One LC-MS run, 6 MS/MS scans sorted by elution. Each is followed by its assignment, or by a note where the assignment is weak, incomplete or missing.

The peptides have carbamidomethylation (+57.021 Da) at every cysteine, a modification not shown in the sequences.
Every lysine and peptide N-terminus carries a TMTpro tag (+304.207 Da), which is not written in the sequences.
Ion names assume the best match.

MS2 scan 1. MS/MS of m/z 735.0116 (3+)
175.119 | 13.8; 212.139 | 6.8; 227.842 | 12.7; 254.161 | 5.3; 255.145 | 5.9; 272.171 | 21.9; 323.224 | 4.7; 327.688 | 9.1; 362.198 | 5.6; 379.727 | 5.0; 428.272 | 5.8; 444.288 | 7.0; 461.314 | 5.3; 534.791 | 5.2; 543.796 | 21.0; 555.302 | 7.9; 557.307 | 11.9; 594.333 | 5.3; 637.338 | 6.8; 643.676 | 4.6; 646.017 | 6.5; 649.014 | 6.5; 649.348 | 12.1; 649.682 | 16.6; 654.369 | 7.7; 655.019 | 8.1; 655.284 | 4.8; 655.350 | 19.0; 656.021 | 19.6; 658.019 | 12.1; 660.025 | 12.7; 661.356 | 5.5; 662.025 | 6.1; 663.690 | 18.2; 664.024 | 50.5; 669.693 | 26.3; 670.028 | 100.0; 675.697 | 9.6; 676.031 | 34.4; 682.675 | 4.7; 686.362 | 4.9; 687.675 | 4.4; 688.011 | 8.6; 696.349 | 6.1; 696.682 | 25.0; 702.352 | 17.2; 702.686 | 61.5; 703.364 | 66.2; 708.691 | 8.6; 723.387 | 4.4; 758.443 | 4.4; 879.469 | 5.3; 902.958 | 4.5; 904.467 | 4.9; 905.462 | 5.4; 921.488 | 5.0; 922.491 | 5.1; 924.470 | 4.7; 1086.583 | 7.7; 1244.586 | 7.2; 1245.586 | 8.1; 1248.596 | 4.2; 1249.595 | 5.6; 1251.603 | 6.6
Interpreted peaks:
| m/z | ion |
|---|---|
| 175.119 | y1 |
| 254.161 | y2-H2O |
| 255.145 | y2-NH3 |
| 272.171 | y2 |
| 327.688 | y5++ |
| 362.198 | y6-H3PO4++ |
| 379.727 | b4++ |
| 428.272 | y3 |
| 461.314 | b1 |
| 543.796 | b8-H3PO4++ |
| 637.338 | y5-NH3 |
| 654.369 | y5 |
| 702.352 | parent-H3PO4+++ |
| 723.387 | y6-H3PO4 |
| 758.443 | b4 |
| 921.488 | y8-H3PO4 |
| 922.491 | y8-H3PO4 M+1 |
| 1086.583 | b8-H3PO4 |
Top hit: RPAEATSS[Phospho]PTS[Phospho]PERPR, 80%; alternatively RPAEATS[Phospho]SPTS[Phospho]PERPR, 10%; alternatively RPAEAT[Phospho]SSPTS[Phospho]PERPR, 5%
Taxon: Homo sapiens

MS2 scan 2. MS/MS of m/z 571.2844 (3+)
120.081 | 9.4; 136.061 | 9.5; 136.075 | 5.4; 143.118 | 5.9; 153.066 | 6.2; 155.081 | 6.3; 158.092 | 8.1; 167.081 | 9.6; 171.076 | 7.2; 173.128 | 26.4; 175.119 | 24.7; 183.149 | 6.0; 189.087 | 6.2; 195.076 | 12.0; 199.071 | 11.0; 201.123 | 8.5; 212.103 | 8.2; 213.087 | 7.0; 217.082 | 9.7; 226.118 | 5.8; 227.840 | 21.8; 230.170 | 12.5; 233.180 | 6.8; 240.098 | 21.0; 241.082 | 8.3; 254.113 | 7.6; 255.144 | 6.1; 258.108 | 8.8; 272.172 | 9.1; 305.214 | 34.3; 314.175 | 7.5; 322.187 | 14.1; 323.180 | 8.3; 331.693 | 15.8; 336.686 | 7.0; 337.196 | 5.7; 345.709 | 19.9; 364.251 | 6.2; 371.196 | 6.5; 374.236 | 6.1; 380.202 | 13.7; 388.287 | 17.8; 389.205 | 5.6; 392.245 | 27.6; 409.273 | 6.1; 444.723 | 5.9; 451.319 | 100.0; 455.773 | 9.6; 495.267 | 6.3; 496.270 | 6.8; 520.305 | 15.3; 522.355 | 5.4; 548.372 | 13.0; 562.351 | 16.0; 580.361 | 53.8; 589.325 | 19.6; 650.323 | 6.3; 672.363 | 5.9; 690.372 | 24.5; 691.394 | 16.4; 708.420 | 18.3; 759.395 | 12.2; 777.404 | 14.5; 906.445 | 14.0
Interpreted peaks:
| m/z | ion |
|---|---|
| 171.076 | internal TS-H2O |
| 189.087 | internal TS |
| 199.071 | internal SE-H2O |
| 217.082 | internal SE |
| 240.098 | internal EQ-H2O |
| 258.108 | internal EQ |
| 305.214 | cleaved tag |
| 345.709 | y3-H2O++ |
| 364.251 | a1 |
| 392.245 | b1 |
| 451.319 | y1 |
| 520.305 | b2 |
| 562.351 | y2-H2O |
| 580.361 | y2 |
| 589.325 | b3-H3PO4 |
| 690.372 | b4-H3PO4 |
| 691.394 | y3-NH3 |
| 708.420 | y3 |
| 777.404 | b5-H3PO4 |
| 906.445 | b6-H3PO4 |
Top hit: SQS[Phospho]TSEQEK, 70%; alternatively SQSTS[Phospho]EQEK, 15%; alternatively SQST[Phospho]SEQEK, 10%
Taxon: Homo sapiens

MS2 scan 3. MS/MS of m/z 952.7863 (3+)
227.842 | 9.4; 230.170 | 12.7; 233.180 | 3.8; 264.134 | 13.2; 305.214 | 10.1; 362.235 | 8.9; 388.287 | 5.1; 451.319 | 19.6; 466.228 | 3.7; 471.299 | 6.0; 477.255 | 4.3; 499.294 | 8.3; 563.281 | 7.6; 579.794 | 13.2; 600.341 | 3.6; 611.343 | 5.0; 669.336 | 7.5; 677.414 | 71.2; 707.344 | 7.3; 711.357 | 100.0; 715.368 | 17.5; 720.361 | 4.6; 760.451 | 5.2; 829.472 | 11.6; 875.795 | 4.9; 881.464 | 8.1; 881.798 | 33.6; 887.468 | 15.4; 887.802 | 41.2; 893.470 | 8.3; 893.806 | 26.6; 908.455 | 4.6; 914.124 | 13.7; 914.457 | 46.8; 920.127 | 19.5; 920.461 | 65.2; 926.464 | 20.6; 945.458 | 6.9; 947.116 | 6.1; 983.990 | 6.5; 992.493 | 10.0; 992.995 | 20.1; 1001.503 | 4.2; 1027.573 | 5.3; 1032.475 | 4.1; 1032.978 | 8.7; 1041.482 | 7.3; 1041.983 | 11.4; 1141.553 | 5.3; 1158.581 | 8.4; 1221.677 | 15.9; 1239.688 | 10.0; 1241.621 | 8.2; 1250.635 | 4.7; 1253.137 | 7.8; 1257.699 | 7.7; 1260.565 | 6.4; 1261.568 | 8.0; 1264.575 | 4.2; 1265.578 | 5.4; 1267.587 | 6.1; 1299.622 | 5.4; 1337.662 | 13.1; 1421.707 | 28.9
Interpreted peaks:
| m/z | ion |
|---|---|
| 305.214 | cleaved tag |
| 362.235 | b1 |
| 451.319 | y1 |
| 471.299 | a2 |
| 499.294 | b2 |
| 563.281 | y7-H2O++ |
| 579.794 | b8++ |
| 600.341 | b3 |
| 669.336 | y9++ |
| 677.414 | y3 |
| 711.357 | b11-H3PO4++ |
| 715.368 | b4 |
| 760.451 | y4-H3PO4 |
| 920.127 | parent-H3PO4+++ |
| 945.458 | b6 |
| 947.116 | parent-NH3+++ |
| 1041.482 | b17-H3PO4++ |
| 1041.983 | b17-H3PO4++ M+1 |
| 1141.553 | b8-NH3 |
| 1158.581 | b8 |
| 1239.688 | y9-H3PO4 |
| 1337.662 | y9 |
| 1421.707 | b11-H3PO4 |
Top hit: GHTDTEGRPPS[Phospho]PPPTST[Phospho]PEK, 80%; alternatively GHTDTEGRPPS[Phospho]PPPTS[Phospho]TPEK, 10%; alternatively GHTDTEGRPPS[Phospho]PPPT[Phospho]STPEK, 10%
Taxon: Homo sapiens

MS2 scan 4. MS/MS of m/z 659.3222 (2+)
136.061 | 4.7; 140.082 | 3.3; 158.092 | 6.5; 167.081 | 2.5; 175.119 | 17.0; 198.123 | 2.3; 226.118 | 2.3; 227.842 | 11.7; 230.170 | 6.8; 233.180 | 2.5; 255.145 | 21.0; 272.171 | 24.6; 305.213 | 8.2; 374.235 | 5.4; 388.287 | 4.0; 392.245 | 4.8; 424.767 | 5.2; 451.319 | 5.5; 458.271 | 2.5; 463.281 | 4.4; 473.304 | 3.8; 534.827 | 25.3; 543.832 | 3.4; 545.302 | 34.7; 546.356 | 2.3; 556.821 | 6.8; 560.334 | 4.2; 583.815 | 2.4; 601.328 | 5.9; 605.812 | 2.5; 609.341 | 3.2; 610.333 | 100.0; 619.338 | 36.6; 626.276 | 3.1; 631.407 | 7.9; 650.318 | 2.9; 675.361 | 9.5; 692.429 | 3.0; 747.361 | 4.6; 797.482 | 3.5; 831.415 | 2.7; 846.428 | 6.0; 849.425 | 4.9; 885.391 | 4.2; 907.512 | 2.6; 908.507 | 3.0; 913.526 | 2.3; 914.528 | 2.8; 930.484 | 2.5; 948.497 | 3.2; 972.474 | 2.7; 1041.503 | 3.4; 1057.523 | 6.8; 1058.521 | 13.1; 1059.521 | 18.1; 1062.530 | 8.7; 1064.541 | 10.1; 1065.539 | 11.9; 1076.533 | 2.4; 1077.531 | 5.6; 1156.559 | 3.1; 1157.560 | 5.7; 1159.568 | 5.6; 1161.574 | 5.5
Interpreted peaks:
| m/z | ion |
|---|---|
| 158.092 | y1-NH3 |
| 175.119 | y1 |
| 255.145 | y2-NH3 |
| 272.171 | y2 |
| 305.213 | cleaved tag |
| 458.271 | y4 |
| 473.304 | b2-H3PO4 |
| 545.302 | y5 |
| 560.334 | b3-H3PO4 |
| 610.333 | parent-H3PO4++ |
| 650.318 | parent-H2O++ |
| 675.361 | b4-H3PO4 |
| 747.361 | y7 |
| 846.428 | y8 |
| 849.425 | b6-H3PO4 |
| 948.497 | b7-H3PO4 |
Top hit: S[Phospho]VSDSSVPR, 98%
Mods: phosphorylation on S1
Cleavages seen: 6 of 8
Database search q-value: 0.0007
Taxon: Homo sapiens

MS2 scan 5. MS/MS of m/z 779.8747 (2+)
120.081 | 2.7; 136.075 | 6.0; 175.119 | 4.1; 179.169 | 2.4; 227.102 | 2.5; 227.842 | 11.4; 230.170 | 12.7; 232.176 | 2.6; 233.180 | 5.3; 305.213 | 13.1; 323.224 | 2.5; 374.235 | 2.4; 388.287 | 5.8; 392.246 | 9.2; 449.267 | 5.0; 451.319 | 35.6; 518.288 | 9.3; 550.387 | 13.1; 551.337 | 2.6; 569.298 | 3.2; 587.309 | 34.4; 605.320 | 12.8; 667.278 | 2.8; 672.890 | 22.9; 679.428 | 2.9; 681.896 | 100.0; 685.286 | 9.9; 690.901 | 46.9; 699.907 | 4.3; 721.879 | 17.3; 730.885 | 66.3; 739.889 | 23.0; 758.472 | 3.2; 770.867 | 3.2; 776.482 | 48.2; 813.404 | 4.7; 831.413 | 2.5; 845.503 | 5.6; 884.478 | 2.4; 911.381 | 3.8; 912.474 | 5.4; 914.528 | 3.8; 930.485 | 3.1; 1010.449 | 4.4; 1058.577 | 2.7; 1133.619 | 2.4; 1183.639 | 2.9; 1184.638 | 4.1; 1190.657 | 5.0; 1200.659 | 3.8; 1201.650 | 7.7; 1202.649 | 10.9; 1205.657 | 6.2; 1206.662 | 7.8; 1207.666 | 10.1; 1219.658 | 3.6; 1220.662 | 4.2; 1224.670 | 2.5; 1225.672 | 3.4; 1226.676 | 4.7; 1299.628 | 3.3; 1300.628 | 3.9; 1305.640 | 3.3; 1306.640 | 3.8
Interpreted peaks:
| m/z | ion |
|---|---|
| 305.213 | cleaved tag |
| 392.246 | b1 |
| 449.267 | b2 |
| 451.319 | y1 |
| 518.288 | b3-H3PO4 |
| 550.387 | y2 |
| 679.428 | y3 |
| 685.286 | b4-H3PO4 |
| 730.885 | parent-H3PO4++ |
| 758.472 | y4-H2O |
| 770.867 | parent-H2O++ |
| 776.482 | y4 |
| 845.503 | y5-H3PO4 |
| 911.381 | b6-H3PO4 |
| 1010.449 | b7-H3PO4 |
Top hit: SGS[Phospho]S[Phospho]PEVK, 99%
Mods: phosphorylation on S3 and phosphorylation on S4
Cleavages seen: 6 of 7
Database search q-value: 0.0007
Taxon: Homo sapiens

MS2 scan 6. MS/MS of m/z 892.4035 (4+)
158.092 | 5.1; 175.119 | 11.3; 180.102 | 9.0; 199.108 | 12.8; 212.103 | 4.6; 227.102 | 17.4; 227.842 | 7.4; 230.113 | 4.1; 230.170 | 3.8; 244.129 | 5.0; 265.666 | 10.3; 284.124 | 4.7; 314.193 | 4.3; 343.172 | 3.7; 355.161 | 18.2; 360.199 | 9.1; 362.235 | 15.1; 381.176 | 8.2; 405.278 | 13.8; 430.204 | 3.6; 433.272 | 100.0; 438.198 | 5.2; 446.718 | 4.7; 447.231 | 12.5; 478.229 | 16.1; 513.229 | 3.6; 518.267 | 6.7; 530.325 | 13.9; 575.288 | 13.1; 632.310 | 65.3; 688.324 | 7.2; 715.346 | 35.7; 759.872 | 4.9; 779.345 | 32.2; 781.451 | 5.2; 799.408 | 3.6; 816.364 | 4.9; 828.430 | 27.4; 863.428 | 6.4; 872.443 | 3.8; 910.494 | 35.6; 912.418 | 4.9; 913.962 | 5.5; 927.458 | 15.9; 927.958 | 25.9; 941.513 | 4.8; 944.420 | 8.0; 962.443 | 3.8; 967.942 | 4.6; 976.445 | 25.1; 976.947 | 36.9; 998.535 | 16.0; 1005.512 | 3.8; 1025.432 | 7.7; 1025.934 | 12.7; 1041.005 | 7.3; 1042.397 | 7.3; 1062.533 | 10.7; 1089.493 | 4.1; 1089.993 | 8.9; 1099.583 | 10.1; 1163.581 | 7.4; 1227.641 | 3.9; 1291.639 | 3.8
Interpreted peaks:
| m/z | ion |
|---|---|
| 158.092 | y1-NH3 |
| 175.119 | y1 |
| 199.108 | internal EP-CO |
| 212.103 | internal QT-H2O |
| 227.102 | internal EP |
| 230.113 | internal QT |
| 284.124 | internal PGE |
| 343.172 | y4-NH3 |
| 355.161 | internal EQP |
| 360.199 | y4 |
| 362.235 | b1 |
| 381.176 | internal PPGE |
| 405.278 | a2 |
| 430.204 | y5-NH3 |
| 433.272 | b2 |
| 438.198 | internal PGEPG |
| 446.718 | y10++ |
| 447.231 | y5 |
| 478.229 | internal PPPGE |
| 513.229 | internal PEQTG |
| 518.267 | y6 |
| 530.325 | b3 |
| 575.288 | y7 |
| 632.310 | y8 |
| 715.346 | y9-CH4SO |
| 779.345 | y9 |
| 781.451 | b6 |
| 828.430 | y10-CH4SO |
| 910.494 | b7 |
| 912.418 | b16-H3PO4++ |
| 941.513 | y11-CH4SO |
| 976.445 | b17-H3PO4++ |
| 976.947 | b17-H3PO4++ M+1 |
| 998.535 | y12-CH4SO |
| 1005.512 | y11 |
| 1025.432 | b17++ |
| 1025.934 | b17++ M+1 |
| 1062.533 | y12 |
| 1089.493 | b19-H3PO4++ |
| 1089.993 | b19-H3PO4++ M+1 |
| 1099.583 | y13-CH4SO |
| 1163.581 | y13 |
| 1227.641 | y14-CH4SO |
| 1291.639 | y14 |
Top hit: GAPPPGEPGLS[Phospho]HS[Phospho]GSEQPEQTGLLM[Oxidation]GGASGGAR, 40%; alternatively GAPPPGEPGLS[Phospho]HSGS[Phospho]EQPEQTGLLM[Oxidation]GGASGGAR, 35%; alternatively GAPPPGEPGLSHS[Phospho]GS[Phospho]EQPEQTGLLM[Oxidation]GGASGGAR, 25%
Taxon: Homo sapiens

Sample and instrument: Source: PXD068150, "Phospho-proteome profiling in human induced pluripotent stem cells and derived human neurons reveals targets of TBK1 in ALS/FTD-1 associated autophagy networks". The sample is from Homo sapiens. The sample: method: TMTpro 18-plex, Orbitrap HCD MS2. Proteolytic enzyme: trypsin. Fragmentation was carried out by HCD.